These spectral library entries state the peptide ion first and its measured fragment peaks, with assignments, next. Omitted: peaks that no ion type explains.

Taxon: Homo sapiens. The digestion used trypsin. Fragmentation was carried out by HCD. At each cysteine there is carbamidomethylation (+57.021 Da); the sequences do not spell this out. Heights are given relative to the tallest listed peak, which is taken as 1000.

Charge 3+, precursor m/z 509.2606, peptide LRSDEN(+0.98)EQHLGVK
110.071|722 H immonium
129.102|1000 y1-H2O
130.086|593 y1-NH3
147.113|869 y1
246.184|99 y2
251.151|139 int HL
253.163|115 b2-NH3
303.204|354 y3
407.242|119 int HLGV
416.288|261 y4
472.253|593 b4
547.230|108 b9-NH3^2
553.346|418 y5
555.745|250 b9^2
601.297|375 b5
640.799|365 b11^2
664.383|171 y6-NH3
716.322|625 b6
845.365|369 b7
973.426|377 b8
Confidence: 99%